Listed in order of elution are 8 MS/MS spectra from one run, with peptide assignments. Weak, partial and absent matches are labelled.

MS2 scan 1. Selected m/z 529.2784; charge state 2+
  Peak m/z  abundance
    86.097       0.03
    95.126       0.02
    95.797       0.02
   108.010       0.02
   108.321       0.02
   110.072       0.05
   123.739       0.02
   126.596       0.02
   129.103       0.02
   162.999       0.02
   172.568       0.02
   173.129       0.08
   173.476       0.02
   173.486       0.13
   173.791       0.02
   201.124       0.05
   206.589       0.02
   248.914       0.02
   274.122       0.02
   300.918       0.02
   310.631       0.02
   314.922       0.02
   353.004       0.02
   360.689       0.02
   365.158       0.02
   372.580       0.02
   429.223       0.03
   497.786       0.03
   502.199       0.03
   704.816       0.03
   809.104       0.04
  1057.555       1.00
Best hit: no confident match

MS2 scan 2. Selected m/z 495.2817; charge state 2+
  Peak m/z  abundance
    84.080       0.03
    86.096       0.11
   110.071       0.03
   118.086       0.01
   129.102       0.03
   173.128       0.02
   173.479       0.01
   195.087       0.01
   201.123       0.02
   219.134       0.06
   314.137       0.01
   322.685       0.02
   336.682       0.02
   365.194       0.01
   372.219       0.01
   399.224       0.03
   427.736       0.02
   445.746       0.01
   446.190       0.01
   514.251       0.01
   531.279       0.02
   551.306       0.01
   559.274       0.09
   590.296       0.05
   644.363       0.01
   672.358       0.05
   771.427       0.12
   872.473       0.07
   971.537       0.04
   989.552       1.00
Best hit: INHGHIVTV [90%]
Calculated monoisotopic mass: 988.5454 Da; Precursor error: +3.5 ppm; Backbone bonds with an ion: 5 of 8; Protein: Retinol dehydrogenase 10 (RDH10, Q8IZV5); Stretches of unproven order: I1-H3, G4-H5
Assigned peaks: 989.55 [prec]; 771.43 [b7]; 86.10 [Imm-L/I]; 559.27 [b5]; 872.47 [b8]; 219.13 [y2]; 672.36 [b6]; 110.07 [Imm-H]; 531.28 [a5]; 336.68 [b6²⁺]; 201.12 [y2-H2O]; 427.74 [b8-H2O²⁺]; 644.36 [a6]; 118.09 [y1]; 446.19 [NHGH internal]; 365.19 [b3]

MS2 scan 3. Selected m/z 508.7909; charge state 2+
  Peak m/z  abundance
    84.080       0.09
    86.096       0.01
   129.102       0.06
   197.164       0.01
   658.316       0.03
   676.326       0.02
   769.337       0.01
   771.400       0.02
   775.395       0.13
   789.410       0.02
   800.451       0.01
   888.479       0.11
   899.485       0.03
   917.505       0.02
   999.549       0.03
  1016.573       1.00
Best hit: KLSGREIDV [55%] / KISGREIDV [30%]
These differ only by I and L, which have the same mass.
Assigned peaks, taking the likeliest candidate: 1016.57 [prec]; 775.40 [y7]; 888.48 [y8]; 84.08 [Imm-K-NH3]; 899.49 [b8]; 86.10 [Imm-L/I]

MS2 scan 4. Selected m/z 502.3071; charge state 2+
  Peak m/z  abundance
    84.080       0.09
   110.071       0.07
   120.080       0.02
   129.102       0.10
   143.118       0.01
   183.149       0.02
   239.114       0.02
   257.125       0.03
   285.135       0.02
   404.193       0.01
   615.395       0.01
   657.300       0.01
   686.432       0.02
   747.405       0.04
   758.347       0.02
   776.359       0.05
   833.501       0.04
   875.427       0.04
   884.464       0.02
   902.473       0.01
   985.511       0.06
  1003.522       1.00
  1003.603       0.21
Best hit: AVFAKQIRA [90%]
Calculated monoisotopic mass: 1002.5974 Da; Precursor error: +2.2 ppm; Backbone bonds with an ion: 3 of 8; Protein: Homeobox protein Meis1 (MEIS1, O00470); Stretches of unproven order: A1-V2, K5-A9
Assigned peaks: 1003.60 [prec]; 84.08 [Imm-K-NH3]; 833.50 [y7]; 120.08 [Imm-F]; 686.43 [y6]; 615.40 [y5]; 143.12 [a2]

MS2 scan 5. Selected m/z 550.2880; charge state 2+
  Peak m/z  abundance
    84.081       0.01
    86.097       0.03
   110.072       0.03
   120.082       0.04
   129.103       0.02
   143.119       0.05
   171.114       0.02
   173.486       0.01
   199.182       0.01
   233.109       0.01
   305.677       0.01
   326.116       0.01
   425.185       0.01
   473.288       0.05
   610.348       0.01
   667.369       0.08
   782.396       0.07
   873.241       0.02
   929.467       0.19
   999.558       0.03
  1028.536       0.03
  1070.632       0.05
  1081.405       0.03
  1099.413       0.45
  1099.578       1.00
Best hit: AVFDGHGGIRA [99%]
Calculated monoisotopic mass: 1098.5570 Da; Precursor error: +4.0 ppm; Backbone bonds with an ion: 6 of 10; Protein: Integrin-linked kinase-associated serine/threonine phosphatase 2C (ILKAP, Q9H0C8); Stretches of unproven order: G7-A11
Assigned peaks: 1099.58 [prec]; 929.47 [y9]; 667.37 [y7]; 782.40 [y8]; 143.12 [a2]; 473.29 [y5]; 120.08 [Imm-F]; 86.10 [Imm-L/I]; 1028.54 [y10]; 110.07 [Imm-H]; 171.11 [b2]; 610.35 [y6]; 305.68 [y6²⁺]

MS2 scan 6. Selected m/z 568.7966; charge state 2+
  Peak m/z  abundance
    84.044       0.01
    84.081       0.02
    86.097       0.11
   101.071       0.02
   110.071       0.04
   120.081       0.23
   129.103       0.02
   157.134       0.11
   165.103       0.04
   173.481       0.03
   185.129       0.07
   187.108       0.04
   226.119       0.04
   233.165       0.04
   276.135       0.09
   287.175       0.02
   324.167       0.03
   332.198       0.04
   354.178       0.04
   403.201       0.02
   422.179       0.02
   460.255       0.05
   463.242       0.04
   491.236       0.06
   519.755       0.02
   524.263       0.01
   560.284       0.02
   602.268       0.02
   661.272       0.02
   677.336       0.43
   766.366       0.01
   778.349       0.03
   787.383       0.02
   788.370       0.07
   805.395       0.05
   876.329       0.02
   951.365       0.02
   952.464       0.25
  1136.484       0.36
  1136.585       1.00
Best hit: ALFQPQQHPA [98%]
Calculated monoisotopic mass: 1135.5774 Da; Precursor error: +1.1 ppm; Backbone bonds with an ion: 5 of 9; Protein: Phenylalanine--tRNA ligase alpha subunit (FARSA, Q9Y285); Stretches of unproven order: A1-L2, P5-Q7, P9-A10
Assigned peaks: 1136.59 [prec]; 677.34 [y6]; 952.46 [y8]; 120.08 [Imm-F]; 86.10 [Imm-L/I]; 157.13 [a2]; 276.14 [FQ internal]; 788.37 [y7-NH3]; 185.13 [b2]; 491.24 [PQQH internal]; 805.40 [y7]; 460.26 [b4]; 354.18 [QPQ internal]; 110.07 [Imm-H]; 226.12 [QP internal]; 187.11 [y2]; 332.20 [b3]; 324.17 [y3]; 560.28 [prec-NH3²⁺]; 101.07 [Imm-Q]; 403.20 [y7²⁺]; 84.04 [Imm-Q-NH3]

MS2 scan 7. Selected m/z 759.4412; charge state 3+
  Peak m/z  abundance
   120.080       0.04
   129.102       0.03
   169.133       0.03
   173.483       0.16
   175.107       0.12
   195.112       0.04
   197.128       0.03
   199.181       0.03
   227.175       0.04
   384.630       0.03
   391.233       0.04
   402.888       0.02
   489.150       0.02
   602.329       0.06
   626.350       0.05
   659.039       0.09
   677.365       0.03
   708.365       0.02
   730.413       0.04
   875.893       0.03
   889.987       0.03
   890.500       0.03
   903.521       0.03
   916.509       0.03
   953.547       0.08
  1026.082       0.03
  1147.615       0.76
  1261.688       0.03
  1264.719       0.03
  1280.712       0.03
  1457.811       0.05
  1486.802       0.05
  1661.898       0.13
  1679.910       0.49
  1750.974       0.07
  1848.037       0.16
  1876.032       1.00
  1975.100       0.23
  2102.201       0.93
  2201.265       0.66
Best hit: unidentified

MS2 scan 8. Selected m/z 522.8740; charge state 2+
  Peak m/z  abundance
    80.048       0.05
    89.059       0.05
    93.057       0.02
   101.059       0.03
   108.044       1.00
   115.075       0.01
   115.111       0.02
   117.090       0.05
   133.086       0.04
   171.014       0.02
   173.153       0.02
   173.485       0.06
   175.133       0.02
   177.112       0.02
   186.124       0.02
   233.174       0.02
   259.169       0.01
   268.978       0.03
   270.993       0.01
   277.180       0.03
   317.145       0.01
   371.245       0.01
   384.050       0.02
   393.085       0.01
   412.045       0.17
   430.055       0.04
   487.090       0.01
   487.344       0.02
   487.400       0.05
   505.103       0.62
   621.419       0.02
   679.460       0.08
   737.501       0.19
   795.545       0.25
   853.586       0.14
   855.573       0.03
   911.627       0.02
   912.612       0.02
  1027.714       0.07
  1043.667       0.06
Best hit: unidentified

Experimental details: Sampled organism(s): Homo sapiens. The sample: run type: fraction series; strain: SK-N-MC expressing HLA-A*02:01; material: cells; health: Ewing sarcoma; treatment: untreated; extract: HLA class I peptides (bb7.2 immunoprecipitation); fraction: 5. The peptides were not produced by a protease digestion step. Source instrument: Orbitrap Fusion.